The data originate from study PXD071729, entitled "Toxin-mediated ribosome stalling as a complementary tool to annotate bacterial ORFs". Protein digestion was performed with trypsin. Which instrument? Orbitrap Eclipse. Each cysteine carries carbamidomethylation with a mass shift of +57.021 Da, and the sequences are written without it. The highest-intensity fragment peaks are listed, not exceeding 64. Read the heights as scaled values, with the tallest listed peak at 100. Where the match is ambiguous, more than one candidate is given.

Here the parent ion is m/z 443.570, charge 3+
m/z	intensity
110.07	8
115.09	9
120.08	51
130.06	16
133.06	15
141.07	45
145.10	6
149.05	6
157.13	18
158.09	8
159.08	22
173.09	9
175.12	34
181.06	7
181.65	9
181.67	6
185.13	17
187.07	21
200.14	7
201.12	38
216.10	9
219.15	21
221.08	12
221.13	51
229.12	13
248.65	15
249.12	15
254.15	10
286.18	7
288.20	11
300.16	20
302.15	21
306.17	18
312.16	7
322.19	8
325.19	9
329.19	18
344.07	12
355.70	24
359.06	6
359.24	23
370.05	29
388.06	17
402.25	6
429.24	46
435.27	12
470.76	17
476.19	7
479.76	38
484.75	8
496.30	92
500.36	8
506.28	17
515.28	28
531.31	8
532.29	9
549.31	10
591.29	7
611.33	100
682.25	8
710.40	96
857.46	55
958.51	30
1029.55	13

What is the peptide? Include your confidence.
ADLATFVDHALR
Estimated probability: 99%

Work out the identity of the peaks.
immonium H = 110.07 | immonium F = 120.08 | AT-CO internal = 145.10 | LA-CO internal = 157.13 | y1-NH3 = 158.09 | a2 = 159.08 | AT internal = 173.09 | y1 = 175.12 | LA internal = 185.13 | b2 = 187.07 | DL-CO internal = 201.12 | TF-CO internal = 221.13 | DL internal = 229.12 | y4^2 = 248.65 | TF internal = 249.12 | LAT internal = 286.18 | y2 = 288.20 | b3 = 300.16 | y5^2 = 306.17 | HAL internal = 322.19 | y6^2 = 355.70 | y3 = 359.24 | y7^2 = 429.24 | y8-H2O^2 = 470.76 | y8^2 = 479.76 | y4 = 496.30 | y9-H2O^2 = 506.28 | y9^2 = 515.28 | y5 = 611.33 | y6 = 710.40 | y7 = 857.46 | y8 = 958.51 | y9 = 1029.55

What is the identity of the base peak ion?
m/z 611.33 is due to y5, that is, the last 5 residues (DHALR), charge 1+.

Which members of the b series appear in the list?
b2 and b3.